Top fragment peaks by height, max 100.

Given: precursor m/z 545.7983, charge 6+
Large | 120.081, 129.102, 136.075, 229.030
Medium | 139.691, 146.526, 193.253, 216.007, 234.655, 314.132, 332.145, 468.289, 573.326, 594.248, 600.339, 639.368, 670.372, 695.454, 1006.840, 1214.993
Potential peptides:
* KIAILHENFTTVKPEDAYEDFIVKPPVR [60%]
Ion assignments: 120.081 -> immonium F, 136.075 -> immonium Y, 234.655 -> y_4(2+), 468.289 -> y_4, 600.339 -> y_10(2+), 695.454 -> y_6

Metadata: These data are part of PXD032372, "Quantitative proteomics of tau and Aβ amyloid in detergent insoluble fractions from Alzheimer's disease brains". Sample source (organism): Homo sapiens. Experimental condition: material: frontal cortex; clinical group: Alzheimer's disease. The protease used was Lys-N. Fragment spectra were generated by HCD and measured on Orbitrap Eclipse.